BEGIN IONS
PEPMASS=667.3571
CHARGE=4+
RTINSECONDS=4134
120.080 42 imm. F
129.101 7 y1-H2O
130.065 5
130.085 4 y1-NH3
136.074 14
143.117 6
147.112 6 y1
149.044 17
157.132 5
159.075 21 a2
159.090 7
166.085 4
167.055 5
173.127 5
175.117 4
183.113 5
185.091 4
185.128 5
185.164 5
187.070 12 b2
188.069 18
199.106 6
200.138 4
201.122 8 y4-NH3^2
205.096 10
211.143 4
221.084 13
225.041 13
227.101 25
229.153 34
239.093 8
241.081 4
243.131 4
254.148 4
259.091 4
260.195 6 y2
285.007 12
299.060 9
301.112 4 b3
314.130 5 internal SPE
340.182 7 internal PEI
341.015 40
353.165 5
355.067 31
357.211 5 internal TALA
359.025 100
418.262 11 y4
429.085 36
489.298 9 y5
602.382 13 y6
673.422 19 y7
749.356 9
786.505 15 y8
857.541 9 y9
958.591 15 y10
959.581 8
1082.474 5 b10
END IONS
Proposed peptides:
1) DANPETHAFVTSPEIVTALAIAGTLK (0.90)
Molecular formula: C119H192N30O39
Monoisotopic mass: 2665.3963 Da
Precursor mass error: +1.1 ppm
Bonds covered: 12 of 25
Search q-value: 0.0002
Protein: Aconitate hydratase, mitochondrial (Aco2, Q99KI0)
Location: 481-506
Protein's organism: Mus musculus
Observed mass: 2665.399 Da
Specificity: one end was not made by the enzyme
Residues whose order the peaks leave open: D1-A2, P4-V10, T11-V16, G23-T24

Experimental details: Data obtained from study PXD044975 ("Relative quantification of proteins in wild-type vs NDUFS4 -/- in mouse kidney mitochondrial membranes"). Organism: Mus musculus. The sample: material: kidney mitochondrial membranes; genotype: Ndufs4 knockout (-/-); health: Leigh syndrome model; time: age 4-5 weeks. Proteins were cut into peptides with trypsin. The instrument was Q Exactive HF, and the fragmentation method was HCD.